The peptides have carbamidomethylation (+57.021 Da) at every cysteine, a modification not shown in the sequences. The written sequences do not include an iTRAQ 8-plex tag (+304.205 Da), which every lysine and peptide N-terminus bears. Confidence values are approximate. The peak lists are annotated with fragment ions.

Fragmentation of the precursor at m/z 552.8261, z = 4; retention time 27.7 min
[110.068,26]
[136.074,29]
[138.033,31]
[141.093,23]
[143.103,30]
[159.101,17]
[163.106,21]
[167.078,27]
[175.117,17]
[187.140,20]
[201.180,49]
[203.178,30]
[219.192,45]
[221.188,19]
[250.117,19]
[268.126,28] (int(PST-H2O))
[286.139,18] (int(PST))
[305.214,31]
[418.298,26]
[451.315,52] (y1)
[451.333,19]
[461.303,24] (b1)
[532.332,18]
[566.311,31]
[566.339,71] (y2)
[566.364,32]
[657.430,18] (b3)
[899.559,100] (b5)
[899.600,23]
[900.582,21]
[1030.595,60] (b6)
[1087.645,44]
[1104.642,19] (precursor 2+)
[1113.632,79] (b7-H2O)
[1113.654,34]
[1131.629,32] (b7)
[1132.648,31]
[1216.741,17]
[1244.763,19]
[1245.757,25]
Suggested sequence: RPVIEMTIPSTLDK
Match confidence: fairly confident, 90%
Molecular formula: C84[13C]14H170N24[15N]2O28S
Calculated monoisotopic mass: 2207.2809 Da
Explained intensity: 39%
Cleavages seen: 7 of 13
Observed mass: 2207.275 Da
Order not shown by the fragments: P2-V3, I4-E5, I8-L12

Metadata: Sample origin: Arachis hypogaea. iTRAQ-labelled peptides pooled, fractionated by high-pH (pH 9.8) reversed-phase HPLC on a Prominence system, fractions analysed on a TripleTOF 5600. The protein sample was treated with trypsin for digestion. The measurements were made on TripleTOF 5600.